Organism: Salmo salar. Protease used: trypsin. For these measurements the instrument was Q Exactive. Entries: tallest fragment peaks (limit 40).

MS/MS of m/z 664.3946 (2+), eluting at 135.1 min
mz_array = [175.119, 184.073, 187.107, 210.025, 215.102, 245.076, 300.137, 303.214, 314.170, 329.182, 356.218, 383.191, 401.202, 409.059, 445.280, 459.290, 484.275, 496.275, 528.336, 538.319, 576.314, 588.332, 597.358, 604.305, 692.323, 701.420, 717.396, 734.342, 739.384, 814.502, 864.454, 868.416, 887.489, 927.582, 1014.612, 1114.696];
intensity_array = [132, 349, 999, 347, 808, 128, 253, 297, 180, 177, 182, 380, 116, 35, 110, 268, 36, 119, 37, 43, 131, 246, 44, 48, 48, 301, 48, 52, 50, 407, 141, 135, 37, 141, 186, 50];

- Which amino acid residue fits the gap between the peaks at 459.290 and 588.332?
  Observed 129.042, residue mass 129.043, matched to glutamate (E).

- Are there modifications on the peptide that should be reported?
  No modification to report.

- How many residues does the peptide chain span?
  The peptide is 12 residues long.

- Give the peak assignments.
  187.11,a2
215.10,b2
814.50,y7
383.19,b4-18
701.42,y6
459.29,y4
588.33,y5
1014.61,y9
356.22,int LLE
314.17,b3
329.18,y3-17
927.58,y8
496.28,b5-18
401.20,b4
484.28,int LELQ

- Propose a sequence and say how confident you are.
  DVVSILLELQAK, high